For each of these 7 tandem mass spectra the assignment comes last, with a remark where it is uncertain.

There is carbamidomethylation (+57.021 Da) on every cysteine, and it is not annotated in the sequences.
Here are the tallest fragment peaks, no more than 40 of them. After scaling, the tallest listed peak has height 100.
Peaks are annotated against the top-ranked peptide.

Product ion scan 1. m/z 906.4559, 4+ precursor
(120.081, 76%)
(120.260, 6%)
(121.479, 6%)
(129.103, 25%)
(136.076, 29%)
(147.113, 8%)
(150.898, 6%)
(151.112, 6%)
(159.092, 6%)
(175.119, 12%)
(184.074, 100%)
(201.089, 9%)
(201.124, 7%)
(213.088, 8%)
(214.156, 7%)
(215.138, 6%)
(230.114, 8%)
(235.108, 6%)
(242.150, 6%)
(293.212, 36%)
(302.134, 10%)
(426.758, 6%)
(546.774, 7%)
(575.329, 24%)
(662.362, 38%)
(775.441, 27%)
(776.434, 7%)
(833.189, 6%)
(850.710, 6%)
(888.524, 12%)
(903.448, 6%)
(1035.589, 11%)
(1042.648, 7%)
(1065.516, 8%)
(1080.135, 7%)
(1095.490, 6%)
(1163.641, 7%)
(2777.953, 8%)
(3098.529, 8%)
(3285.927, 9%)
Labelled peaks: 120.081 -> immonium F; 662.362 -> y(6); 775.441 -> y(7); 575.329 -> y(5); 175.119 -> y(1); 888.524 -> y(8); 1035.589 -> y(9); 1163.641 -> y(11)
Proposed sequence: DHGIN[+0.9840]CNLTLM[+15.9949]FSLTQAIAAAEAGAFLISPFVGR
Est. probability: 20%
Could also be: DHGINCN[+0.9840]LTLM[+15.9949]FSLTQAIAAAEAGAFLISPFVGR - 20%; DHGINCNLTLM[+15.9949]FSLTQAIAAAEAGAFLISPFVGR isolated at M+1 - 15%; DHGINCNLTLM[+15.9949]FSLTQ[+0.9840]AIAAAEAGAFLISPFVGR - 5%; other - 40%

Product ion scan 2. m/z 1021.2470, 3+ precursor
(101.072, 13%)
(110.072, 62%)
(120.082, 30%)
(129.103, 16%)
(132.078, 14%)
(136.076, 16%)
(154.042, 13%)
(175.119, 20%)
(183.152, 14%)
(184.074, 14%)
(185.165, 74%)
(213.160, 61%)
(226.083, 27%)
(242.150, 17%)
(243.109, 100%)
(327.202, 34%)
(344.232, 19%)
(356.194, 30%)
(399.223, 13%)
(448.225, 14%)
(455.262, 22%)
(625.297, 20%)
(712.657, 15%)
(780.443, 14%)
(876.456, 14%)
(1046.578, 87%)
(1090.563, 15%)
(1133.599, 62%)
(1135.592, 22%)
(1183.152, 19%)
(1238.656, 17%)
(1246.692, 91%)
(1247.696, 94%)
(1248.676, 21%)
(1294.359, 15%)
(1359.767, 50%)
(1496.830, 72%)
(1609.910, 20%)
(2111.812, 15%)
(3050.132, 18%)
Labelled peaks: 243.109 -> NQ internal; 1247.696 -> y(12) M+1; 1246.692 -> y(12); 1046.578 -> y(10); 185.165 -> a(2); 1496.830 -> y(14); 110.072 -> immonium H; 1133.599 -> y(11); 213.160 -> b(2); 1359.767 -> y(13); 327.202 -> b(3); 356.194 -> NQL internal; 120.082 -> immonium F; 455.262 -> b(4); 175.119 -> y(1); 1609.910 -> y(15); 1183.152 -> y(23)^2+; 242.150 -> QL internal; 1238.656 -> y(24)-NH3^2+; 448.225 -> y(4); 101.072 -> immonium Q
Proposed sequence: LVNQLQGSAQVAEILHILSPLAFAVAMAR isolated at M+1
Est. probability: 90%
Chemical formula: C138H230N38O38S
Intensity explained: 76%
Bonds covered: 12 of 28
Organism: Neurospora crassa
Order not shown by the fragments: L1-V2, L5-Q6, G7-I14, P20-V25, A26-A28

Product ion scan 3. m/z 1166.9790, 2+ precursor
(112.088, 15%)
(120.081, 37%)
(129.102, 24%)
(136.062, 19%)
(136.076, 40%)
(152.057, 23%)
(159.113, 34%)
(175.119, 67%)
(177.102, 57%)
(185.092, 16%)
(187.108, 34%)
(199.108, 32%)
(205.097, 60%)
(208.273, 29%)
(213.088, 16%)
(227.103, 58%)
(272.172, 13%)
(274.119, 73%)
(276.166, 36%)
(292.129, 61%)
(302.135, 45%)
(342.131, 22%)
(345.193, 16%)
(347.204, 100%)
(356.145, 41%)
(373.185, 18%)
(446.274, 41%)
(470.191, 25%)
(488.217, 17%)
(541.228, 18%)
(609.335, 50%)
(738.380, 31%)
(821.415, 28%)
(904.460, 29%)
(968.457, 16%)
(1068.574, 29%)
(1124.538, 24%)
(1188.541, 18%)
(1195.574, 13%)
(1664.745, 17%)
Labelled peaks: 347.204 -> y(3); 274.119 -> b(3)-H2O; 175.119 -> y(1); 292.129 -> b(3); 205.097 -> b(2); 227.103 -> PE internal; 177.102 -> a(2); 609.335 -> y(5); 302.135 -> SVD internal; 446.274 -> y(4); 356.145 -> PEE internal; 136.076 -> immonium Y; 120.081 -> immonium F; 276.166 -> y(2); 159.113 -> SV-CO internal; 187.108 -> SV internal; 199.108 -> PE-CO internal; 738.380 -> y(6); 821.415 -> y(7)-H3PO4; 470.191 -> PEEN internal; 342.131 -> DPE internal; 541.228 -> PEENA internal; 1188.541 -> y(10)-H3PO4; 373.185 -> b(4)-H2O; 488.217 -> b(5)-H2O; 968.457 -> y(8)-H3PO4; 185.092 -> DP-CO internal; 213.088 -> DP internal; 112.088 -> immonium R-NH3
Proposed sequence: GFSVDPEENAGYM[+15.9949]T[+79.9663]EYVATR isolated at M+1
Est. probability: 99%
Chemical formula: C97H143N24O39PS
Intensity explained: 82%
Bonds covered: 8 of 19
Organism: Neurospora crassa
Order not shown by the fragments: G1-F2, V4-T14

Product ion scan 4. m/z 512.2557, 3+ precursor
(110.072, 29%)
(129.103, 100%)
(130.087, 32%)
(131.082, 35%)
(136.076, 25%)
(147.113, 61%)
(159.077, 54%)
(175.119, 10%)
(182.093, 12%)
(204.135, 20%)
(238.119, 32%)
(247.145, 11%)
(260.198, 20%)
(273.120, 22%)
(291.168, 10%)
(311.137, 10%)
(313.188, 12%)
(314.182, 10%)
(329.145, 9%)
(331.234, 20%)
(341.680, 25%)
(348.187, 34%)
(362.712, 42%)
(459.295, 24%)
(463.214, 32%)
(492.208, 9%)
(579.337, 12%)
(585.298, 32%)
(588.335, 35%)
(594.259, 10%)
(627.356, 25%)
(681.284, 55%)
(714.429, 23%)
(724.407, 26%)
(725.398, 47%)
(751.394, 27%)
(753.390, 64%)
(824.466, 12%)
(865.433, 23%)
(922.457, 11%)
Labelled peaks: 129.103 -> y(1)-H2O; 753.390 -> b(7); 147.113 -> y(1); 681.284 -> y(7); 725.398 -> a(7); 348.187 -> y(4); 585.298 -> b(5); 463.214 -> y(5); 130.087 -> y(1)-NH3; 341.680 -> b(6)^2+; 204.135 -> y(2); 922.457 -> b(9)-NH3; 594.259 -> y(6); 291.168 -> y(3)
Proposed sequence: LGREEPAVSMDGSGK isolated at M+2
Est. probability: 99%
Chemical formula: C62H105N19O24S
Intensity explained: 49%
Bonds covered: 10 of 14
Organism: Neurospora crassa
Order not shown by the fragments: L1-E5

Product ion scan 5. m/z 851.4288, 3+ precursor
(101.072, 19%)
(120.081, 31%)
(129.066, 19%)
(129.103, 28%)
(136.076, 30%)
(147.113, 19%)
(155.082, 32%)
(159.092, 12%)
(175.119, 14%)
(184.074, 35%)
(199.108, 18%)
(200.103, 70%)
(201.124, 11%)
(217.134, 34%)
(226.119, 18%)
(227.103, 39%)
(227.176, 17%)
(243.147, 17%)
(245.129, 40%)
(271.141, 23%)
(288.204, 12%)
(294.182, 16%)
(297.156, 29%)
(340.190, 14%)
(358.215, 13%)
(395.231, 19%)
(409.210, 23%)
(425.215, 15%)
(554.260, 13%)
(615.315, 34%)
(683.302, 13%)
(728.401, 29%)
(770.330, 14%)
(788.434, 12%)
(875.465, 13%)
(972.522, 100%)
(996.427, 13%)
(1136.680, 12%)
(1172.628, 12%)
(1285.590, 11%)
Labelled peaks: 972.522 -> y(8); 200.103 -> b(3); 245.129 -> PF internal; 227.103 -> PE internal; 615.315 -> y(5); 217.134 -> PF-CO internal; 120.081 -> immonium F; 136.076 -> immonium Y; 297.156 -> PAQ internal; 728.401 -> y(6); 129.103 -> y(1)-H2O; 271.141 -> b(4); 129.066 -> b(2); 395.231 -> y(3); 101.072 -> a(2); 147.113 -> y(1); 199.108 -> PE-CO internal; 243.147 -> a(4); 294.182 -> y(2); 425.215 -> PAQQ internal; 340.190 -> PEL internal; 875.465 -> y(7); 683.302 -> PAQQEE internal; 358.215 -> LPF internal; 554.260 -> PAQQE internal; 1172.628 -> y(10); 201.124 -> LS internal
Proposed sequence: GAAAPAQQEESPELSLPFIGYTFK isolated at M+1
Est. probability: 85%
Could also be: other - 15%
Chemical formula: C117H175N27O37
Intensity explained: 76%
Bonds covered: 11 of 23
Organism: Neurospora crassa
Order not shown by the fragments: G1-A2, P5-L14, S15-L16, G20-Y21

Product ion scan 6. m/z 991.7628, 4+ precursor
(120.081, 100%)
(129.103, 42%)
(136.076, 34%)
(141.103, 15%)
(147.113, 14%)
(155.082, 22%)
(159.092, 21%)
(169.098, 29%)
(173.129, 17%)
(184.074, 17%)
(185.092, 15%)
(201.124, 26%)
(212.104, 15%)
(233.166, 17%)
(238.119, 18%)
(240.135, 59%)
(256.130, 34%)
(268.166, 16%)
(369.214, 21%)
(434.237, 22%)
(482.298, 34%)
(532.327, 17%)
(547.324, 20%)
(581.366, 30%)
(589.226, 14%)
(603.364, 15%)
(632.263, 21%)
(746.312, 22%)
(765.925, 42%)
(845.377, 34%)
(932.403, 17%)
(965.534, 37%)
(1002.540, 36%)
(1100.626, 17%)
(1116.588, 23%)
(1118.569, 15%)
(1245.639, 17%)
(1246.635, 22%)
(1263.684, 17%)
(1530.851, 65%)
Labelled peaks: 120.081 -> immonium F; 1530.851 -> y(14); 240.135 -> b(3)-H2O; 129.103 -> y(1)-H2O; 765.925 -> y(14)^2+; 482.298 -> PGTLL internal; 256.130 -> PGT internal; 136.076 -> immonium Y; 581.366 -> PGTLLV internal; 369.214 -> PGTL internal; 159.092 -> immonium W; 238.119 -> PGT-H2O internal; 1263.684 -> y(11); 1100.626 -> y(10); 532.327 -> y(4); 268.166 -> PGI internal; 603.364 -> y(5); 147.113 -> y(1)
Proposed sequence: ASVPGTLLVTEATFISPAAGGYDN[+0.9840]VPGIYNAAQIAAWKK isolated at M+1
Est. probability: 40%
Could also be: ASVPGTLLVTEATFISPAAGGYDNVPGIYNAAQIAAWKK isolated at M+2 - 20%; other - 40%

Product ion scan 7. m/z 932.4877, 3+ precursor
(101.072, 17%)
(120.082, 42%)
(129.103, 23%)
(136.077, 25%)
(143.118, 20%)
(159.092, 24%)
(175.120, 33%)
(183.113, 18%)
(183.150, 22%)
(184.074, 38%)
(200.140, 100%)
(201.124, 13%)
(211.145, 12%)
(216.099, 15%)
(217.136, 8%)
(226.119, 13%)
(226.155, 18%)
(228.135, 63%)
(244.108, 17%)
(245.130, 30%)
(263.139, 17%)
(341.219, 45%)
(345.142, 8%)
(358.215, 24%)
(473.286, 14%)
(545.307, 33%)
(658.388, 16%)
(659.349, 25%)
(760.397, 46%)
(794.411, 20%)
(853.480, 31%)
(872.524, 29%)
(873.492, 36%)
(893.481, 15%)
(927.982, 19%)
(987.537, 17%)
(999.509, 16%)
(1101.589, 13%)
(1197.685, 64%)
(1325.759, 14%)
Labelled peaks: 200.140 -> a(2); 1197.685 -> y(11); 228.135 -> b(2); 341.219 -> b(3); 175.120 -> y(1); 872.524 -> y(8); 159.092 -> immonium W; 101.072 -> immonium Q; 987.537 -> y(9); 999.509 -> y(19)^2+; 658.388 -> y(6); 1325.759 -> y(12)
Proposed sequence: NLLSQLEAAWN[+0.9840]GGDKPLDTLAGLLER
Est. probability: 80%
Could also be: other - 20%

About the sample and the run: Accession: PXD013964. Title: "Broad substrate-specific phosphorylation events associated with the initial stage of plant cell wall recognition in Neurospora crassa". The sample material stems from Neurospora crassa. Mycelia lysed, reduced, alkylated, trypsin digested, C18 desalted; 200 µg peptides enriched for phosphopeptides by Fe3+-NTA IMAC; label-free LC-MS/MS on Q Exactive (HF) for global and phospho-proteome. Digestion was done with trypsin.